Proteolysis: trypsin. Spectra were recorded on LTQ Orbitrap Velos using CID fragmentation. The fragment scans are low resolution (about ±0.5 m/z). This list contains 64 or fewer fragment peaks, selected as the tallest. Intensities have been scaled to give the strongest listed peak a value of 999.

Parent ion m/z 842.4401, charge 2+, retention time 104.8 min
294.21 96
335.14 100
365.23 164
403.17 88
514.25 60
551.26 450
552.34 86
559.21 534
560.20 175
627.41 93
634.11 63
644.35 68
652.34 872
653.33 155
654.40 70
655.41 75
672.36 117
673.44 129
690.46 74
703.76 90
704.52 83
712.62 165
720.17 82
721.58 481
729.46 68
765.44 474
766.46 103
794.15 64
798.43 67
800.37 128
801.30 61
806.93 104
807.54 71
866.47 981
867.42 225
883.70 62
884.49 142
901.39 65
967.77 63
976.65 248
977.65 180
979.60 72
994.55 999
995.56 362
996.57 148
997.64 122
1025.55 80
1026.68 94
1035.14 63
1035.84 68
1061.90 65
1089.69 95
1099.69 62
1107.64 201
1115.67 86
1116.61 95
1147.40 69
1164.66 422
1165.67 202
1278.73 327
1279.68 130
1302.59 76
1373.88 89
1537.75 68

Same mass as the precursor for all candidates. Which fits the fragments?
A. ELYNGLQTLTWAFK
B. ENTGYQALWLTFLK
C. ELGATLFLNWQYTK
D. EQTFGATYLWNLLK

Best fit: A
Count of matched b and y ions: 13 for A, 3 for B, 3 for C and 3 for D.

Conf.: very strong, 99%
Peak labels: {"y2 +FK": 294.21, "y3 +A": 365.23, "y4 +W": 551.26, "y5 +T": 652.34, "y6 +L": 765.44, "y7 +T": 866.47, "y8 +Q": 994.55, "y9 +L": 1107.64, "y10 +G": 1164.66, "y11 +N": 1278.73, "y12++ +Y": 721.58, "b6": 690.46, "b13": 1537.75, "y9-H2O": 1089.69, "y12-H2O++": 712.62, "b5-H2O": 559.21, "b6-H2O": 672.36, "b6-NH3": 673.44, "b7-H2O": 800.37, "b8-H2O": 901.39, "b10-H2O": 1115.67, "b10-NH3": 1116.61, "b11-NH3": 1302.59, "y4 M+1": 552.34, "y5 M+1": 653.33, "y6 M+1": 766.46, "y7 M+1": 867.42, "y8 M+1": 995.56, "y10 M+1": 1165.67, "y11 M+1": 1279.68}